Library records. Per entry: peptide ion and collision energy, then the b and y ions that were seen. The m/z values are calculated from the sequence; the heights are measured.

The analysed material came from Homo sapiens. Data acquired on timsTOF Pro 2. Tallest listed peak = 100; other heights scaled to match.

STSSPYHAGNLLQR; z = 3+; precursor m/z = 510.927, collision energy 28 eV
416.262,100.0 [y3] 454.757,79.1 [y8(2+)] 529.346,37.3 [y4] 584.815,81.3 [y10(2+)] 628.331,97.2 [y11(2+)] 643.389,40.7 [y5]
671.847,76.3 [y12(2+)] 700.410,49.7 [y6] 771.447,83.1 [y7] 908.506,48.6 [y8]

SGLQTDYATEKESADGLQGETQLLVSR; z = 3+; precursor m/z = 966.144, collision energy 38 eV
474.303,88.2 [y4] 487.251,70.6 [b5] 587.388,100.0 [y5] 602.278,65.4 [b6] 715.446,94.1 [y6] 787.413,86.3 [y15(2+)]
836.378,77.1 [b8] 851.934,41.8 [y16(2+)] 883.908,41.2 [b17(2+)] 945.536,52.3 [y8] 1040.969,70.6 [b20(2+)] 1130.616,34.6 [y10]

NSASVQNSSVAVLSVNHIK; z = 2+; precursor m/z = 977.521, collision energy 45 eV
360.151,100.0 [b4] 697.399,23.5 [y6] 701.321,26.5 [b7] 788.353,66.5 [b8] 810.483,39.0 [y7] 909.552,33.5 [y8]
980.589,44.0 [y9] 1166.689,48.5 [y11] 1367.764,44.0 [y13]

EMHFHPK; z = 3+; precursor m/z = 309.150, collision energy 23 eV
244.166,73.1 [y2] 333.180,100.0 [y5(2+)] 381.224,54.7 [y3] 528.293,58.2 [y4] 665.352,87.5 [y5]

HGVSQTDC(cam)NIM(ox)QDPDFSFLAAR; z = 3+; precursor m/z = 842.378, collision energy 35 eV
246.156,40.1 [y2] 317.193,15.6 [y3] 381.188,22.6 [b4] 430.277,40.1 [y4] 500.201,71.9 [b9(2+)] 509.247,52.3 [b5]
512.267,100.0 [y9(2+)] 556.743,31.2 [b10(2+)] 569.780,20.3 [y10(2+)] 577.346,21.4 [y5] 610.294,58.8 [b6] 630.261,40.1 [b11(2+)]
633.809,38.2 [y11(2+)] 664.378,34.5 [y6] 694.290,65.2 [b12(2+)] 707.327,52.3 [y12(2+)] 725.321,52.9 [b7] 751.804,51.5 [b13(2+)]
763.869,46.0 [y13(2+)] 800.330,28.4 [b14(2+)] 811.446,35.4 [y7] 900.906,44.0 [y15(2+)] 926.473,38.5 [y8] 999.395,25.3 [b9]
1023.526,54.1 [y9] 1072.972,33.4 [y18(2+)] 1104.970,32.9 [b19(2+)] 1112.479,18.7 [b10] 1116.488,20.3 [y19(2+)] 1138.553,20.6 [y10]
1140.488,16.1 [b20(2+)] 1259.514,23.4 [b11] 1266.611,22.6 [y11] 1413.647,6.7 [y12] 1502.600,12.8 [b13]

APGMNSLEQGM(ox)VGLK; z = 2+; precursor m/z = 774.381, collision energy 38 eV
226.119,87.1 [b3] 317.218,92.9 [y3] 416.287,94.7 [y4] 471.202,73.5 [b5] 558.234,90.0 [b6] 563.322,100.0 [y5]
620.344,30.0 [y6] 671.318,98.8 [b7] 748.402,74.7 [y7] 800.361,63.5 [b8] 877.445,50.6 [y8] 990.529,77.1 [y9]
1077.561,49.4 [y10] 1191.604,44.1 [y11] 1322.644,54.7 [y12]

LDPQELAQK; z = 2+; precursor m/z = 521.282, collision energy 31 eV
275.171,13.7 [y2] 346.208,32.5 [y3] 454.230,32.5 [b4] 588.335,100.0 [y5] 716.394,84.6 [y6] 767.393,22.6 [b7]
813.446,93.6 [y7] 928.473,22.6 [y8]

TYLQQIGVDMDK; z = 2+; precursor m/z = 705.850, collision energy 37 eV
262.140,77.3 [y2] 265.118,70.9 [b2] 378.202,70.0 [b3] 393.180,95.9 [y3] 506.261,35.4 [b4] 508.207,25.9 [y4]
634.320,54.5 [b5] 664.297,100.0 [y6] 747.404,17.7 [b6] 777.381,45.9 [y7] 905.440,33.2 [y8] 1033.498,42.7 [y9]
1146.582,58.2 [y10]

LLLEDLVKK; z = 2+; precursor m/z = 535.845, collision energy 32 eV
227.175,28.6 [b2] 275.208,49.8 [y2] 374.276,30.5 [y3] 469.302,24.2 [b4] 487.360,29.6 [y4] 584.329,18.1 [b5]
602.387,26.9 [y5] 697.413,17.0 [b6] 731.430,87.2 [y6] 844.514,100.0 [y7] 957.598,24.4 [y8]

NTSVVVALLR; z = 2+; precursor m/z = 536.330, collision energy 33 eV
303.130,32.8 [b3] 401.287,25.8 [y3] 402.198,23.7 [b4] 472.324,74.4 [y4] 501.267,21.3 [b5] 571.393,57.7 [y5]
670.461,100.0 [y6] 769.529,42.1 [y7] 856.561,52.6 [y8] 957.609,18.6 [y9]

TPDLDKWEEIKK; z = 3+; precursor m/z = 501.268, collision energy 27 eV
275.208,37.9 [y2] 314.135,42.8 [b3] 388.292,28.2 [y3] 427.219,41.3 [b4] 517.334,31.1 [y4] 538.293,61.6 [y8(2+)]
542.246,24.3 [b5] 594.835,41.8 [y9(2+)] 614.298,30.8 [b10(2+)] 646.377,46.2 [y5] 652.348,44.7 [y10(2+)] 670.341,25.9 [b6]
678.346,52.5 [b11(2+)] 700.875,100.0 [y11(2+)] 832.456,17.0 [y6] 960.551,36.8 [y7] 985.463,30.5 [b8]

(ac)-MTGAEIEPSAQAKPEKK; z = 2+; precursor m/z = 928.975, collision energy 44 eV
501.303,63.6 [y4] 532.207,39.7 [b5] 629.398,65.6 [y5] 645.291,100.0 [b6] 1083.616,56.3 [y10]

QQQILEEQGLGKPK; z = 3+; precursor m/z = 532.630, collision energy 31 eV
244.166,23.2 [y2] 257.124,15.8 [b2] 372.261,20.4 [y3] 385.183,45.6 [b3] 428.748,19.1 [y8(2+)] 429.282,100.0 [y4]
493.269,27.0 [y9(2+)] 498.267,24.1 [b4] 542.366,25.4 [y5] 549.811,21.2 [y10(2+)] 599.388,49.3 [y6] 606.353,29.8 [y11(2+)]
611.351,21.9 [b5] 670.383,1.5 [y12(2+)] 725.388,10.3 [b13(2+)] 727.446,18.0 [y7] 734.412,12.6 [y13(2+)] 740.394,17.7 [b6]
856.489,12.8 [y8] 869.436,21.2 [b7] 985.531,31.1 [y9] 1098.615,8.2 [y10]